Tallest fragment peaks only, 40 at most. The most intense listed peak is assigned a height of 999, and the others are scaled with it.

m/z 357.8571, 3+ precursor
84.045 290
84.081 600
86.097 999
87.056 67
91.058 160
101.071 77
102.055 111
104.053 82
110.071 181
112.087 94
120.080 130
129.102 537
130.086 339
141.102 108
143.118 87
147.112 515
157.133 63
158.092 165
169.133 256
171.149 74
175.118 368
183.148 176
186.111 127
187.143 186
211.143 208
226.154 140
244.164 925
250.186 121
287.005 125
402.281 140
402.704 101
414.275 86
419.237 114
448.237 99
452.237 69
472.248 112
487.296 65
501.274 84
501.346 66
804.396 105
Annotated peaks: immonium K-NH3 at 84.08 | immonium M at 104.05 | immonium R-NH3 at 112.09 | y1-H2O at 129.10 | y1-NH3 at 130.09 | a2 at 141.10 | y1 at 147.11 | y7 2+ at 402.70 | y8 2+ at 452.24 | y7 at 804.40
Match: APVSDRPAMK (prob. 90%)
Modifications: none | Chemical formula: C45H78N14O14S | Error: -4.5 ppm | Explained intensity: 31% | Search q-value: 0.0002 | From protein: DoxX family protein (NITMOv2_2604, A0A0K2GEJ3) | Neutral mass: 1070.549 Da | Residues the ladder does not order: A1-P2, S4-M9

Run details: Biological source: Nitrospira moscoviensis. Recorded for this sample: run type: fraction series; strain: M-1; genome: NZ_CP011801.1; material: cells; medium: NOB mineral salts medium with nitrite; setting: membrane bioreactor, steady state; extract: soluble protein fraction, high pH reversed-phase fractionated; fraction: high pH fraction 2. Cleaved with trypsin. Spectrometer: Q Exactive.